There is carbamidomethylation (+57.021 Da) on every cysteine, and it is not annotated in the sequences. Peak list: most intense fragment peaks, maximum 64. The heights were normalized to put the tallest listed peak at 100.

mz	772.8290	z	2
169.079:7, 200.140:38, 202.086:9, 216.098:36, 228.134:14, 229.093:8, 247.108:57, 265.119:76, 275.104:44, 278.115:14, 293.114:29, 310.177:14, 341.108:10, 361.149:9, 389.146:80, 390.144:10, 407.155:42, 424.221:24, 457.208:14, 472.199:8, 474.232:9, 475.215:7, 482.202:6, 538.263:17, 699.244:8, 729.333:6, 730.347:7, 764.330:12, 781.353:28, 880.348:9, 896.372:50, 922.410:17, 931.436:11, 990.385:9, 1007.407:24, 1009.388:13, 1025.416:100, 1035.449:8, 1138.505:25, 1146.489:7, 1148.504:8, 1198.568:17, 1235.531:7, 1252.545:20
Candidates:
1) EYNIEDNENNYK 0.99
Modified residues: none
Chemical formula: C65H93N17O27
Matched intensity: 70%
Fragment ions: y8 at 1025.416, b3-18 at 389.146, a2 at 265.119, y7 at 896.372, b2-18 at 275.104, b3 at 407.155, internal NI-28 at 200.140, b2 at 293.114, y6 at 781.353, y9 at 1138.505, y3 at 424.221, b8 at 1007.407, y10 at 1252.545, y4 at 538.263, internal NI at 228.134, y2 at 310.177, internal YN at 278.115, parent-17^2 at 764.330, b8-17 at 990.385, internal NN at 229.093, y10-17 at 1235.531

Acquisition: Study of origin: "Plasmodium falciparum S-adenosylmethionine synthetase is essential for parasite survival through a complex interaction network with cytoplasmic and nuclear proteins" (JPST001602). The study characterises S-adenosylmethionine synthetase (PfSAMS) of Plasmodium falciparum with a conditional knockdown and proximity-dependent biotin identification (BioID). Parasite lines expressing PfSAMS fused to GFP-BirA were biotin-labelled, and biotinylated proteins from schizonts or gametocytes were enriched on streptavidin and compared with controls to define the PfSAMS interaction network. Conditions of this sample: organism: Plasmodium falciparum; strain: NF54; extract: streptavidin pull-down of biotinylated proteins; method: nanoLC-MS/MS Orbitrap Exploris 480 DDA positive mode. The enzyme used for digestion was trypsin. Fragmentation by HCD.